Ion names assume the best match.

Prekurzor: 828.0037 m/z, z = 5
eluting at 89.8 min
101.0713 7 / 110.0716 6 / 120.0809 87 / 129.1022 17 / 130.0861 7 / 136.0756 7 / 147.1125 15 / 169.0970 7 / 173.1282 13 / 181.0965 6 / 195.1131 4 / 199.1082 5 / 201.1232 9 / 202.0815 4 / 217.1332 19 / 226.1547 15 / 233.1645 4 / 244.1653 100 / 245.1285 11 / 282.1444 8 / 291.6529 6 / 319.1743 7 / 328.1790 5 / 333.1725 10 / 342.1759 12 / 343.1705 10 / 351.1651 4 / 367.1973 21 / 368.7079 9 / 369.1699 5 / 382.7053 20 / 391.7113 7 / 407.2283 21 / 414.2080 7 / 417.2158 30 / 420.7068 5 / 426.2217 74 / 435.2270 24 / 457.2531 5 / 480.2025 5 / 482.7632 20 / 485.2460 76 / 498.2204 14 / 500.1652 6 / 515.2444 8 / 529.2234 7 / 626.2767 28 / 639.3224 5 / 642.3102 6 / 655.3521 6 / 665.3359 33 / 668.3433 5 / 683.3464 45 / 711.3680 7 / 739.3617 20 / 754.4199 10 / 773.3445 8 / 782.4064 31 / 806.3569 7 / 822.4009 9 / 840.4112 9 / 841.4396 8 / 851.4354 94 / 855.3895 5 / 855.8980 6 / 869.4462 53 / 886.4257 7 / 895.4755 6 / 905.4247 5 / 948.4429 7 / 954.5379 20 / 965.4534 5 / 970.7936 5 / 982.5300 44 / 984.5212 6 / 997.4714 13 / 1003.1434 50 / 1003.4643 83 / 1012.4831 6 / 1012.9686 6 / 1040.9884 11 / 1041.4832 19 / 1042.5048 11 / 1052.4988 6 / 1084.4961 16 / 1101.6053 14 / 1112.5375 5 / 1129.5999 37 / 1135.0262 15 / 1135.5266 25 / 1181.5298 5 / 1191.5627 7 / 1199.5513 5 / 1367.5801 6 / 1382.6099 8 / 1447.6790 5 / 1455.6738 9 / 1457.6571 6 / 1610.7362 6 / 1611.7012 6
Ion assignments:
101.0713 → immonium Q
129.1022 → y1-H2O
130.0861 → y1-NH3
136.0756 → immonium Y
147.1125 → y1
173.1282 → a2
201.1232 → b2
642.3102 → b7-NH3
855.3895 → y16-NH3²⁺
855.8980 → y16-NH3²⁺+i
948.4429 → y18-NH3²⁺
1112.5375 → b22²⁺
1610.7362 → b16
Peptide call: LSNTSVGSYPVEPAVAVRSSIADARGTLQLGYDTDSGSEK, carrying a calcium ion in place of two protons (+37.947 Da) at an undetermined site
Estimated probability: 0.40
Observed mass: 4134.982 Da

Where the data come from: Origin (species): Drosophila melanogaster. The protease here was trypsin. Fragmentation: HCD; instrument: Q Exactive.